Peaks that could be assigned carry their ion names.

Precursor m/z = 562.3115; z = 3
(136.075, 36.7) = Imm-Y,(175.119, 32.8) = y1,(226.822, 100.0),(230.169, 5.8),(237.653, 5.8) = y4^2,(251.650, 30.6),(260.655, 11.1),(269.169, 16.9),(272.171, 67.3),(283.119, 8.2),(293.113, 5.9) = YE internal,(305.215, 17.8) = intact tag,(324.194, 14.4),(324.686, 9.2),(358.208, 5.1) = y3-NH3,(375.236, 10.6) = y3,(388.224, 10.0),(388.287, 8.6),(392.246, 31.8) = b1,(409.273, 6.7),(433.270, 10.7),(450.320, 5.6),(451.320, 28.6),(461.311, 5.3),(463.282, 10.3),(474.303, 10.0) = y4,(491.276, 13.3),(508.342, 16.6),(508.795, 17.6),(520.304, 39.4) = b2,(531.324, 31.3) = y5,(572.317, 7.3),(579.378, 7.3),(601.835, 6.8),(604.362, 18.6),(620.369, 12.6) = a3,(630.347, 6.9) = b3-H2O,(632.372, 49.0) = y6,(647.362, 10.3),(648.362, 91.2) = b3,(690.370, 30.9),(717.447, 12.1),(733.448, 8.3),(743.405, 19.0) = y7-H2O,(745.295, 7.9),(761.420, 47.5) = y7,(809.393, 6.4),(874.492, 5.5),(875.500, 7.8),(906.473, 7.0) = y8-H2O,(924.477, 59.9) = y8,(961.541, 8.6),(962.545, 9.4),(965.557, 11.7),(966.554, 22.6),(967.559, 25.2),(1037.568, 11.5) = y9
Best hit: (tmtpro)-SQQLYETGVSLR
Conf.: 99%
Competing matches: none in contention
Modifications: a TMTpro tag on the N-terminus
Molecular formula: C67[13C]7H122N18[15N]2O24
Precursor mass error: +0.6 ppm
Intensity explained: 47%
Bond coverage: 10 of 11
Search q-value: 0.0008
Source protein: Tetratricopeptide repeat protein (Bd0043, Q6MRN2)
Neutral mass: 1683.913 Da
Order taken from the database: S10-L11

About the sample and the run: Taxonomy: Bdellovibrio bacteriovorus HD100. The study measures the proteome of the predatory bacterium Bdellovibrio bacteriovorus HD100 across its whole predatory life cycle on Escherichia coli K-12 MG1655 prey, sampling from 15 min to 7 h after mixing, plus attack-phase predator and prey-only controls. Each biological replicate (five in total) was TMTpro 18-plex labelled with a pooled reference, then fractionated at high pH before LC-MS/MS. Experimental condition: strain: HD100 and K-12 MG1655; material: cell pellet; genotype: wild type; medium: Ca/HEPES buffer. Proteins were proteolysed with trypsin. The measurements were made on Orbitrap Fusion Lumos.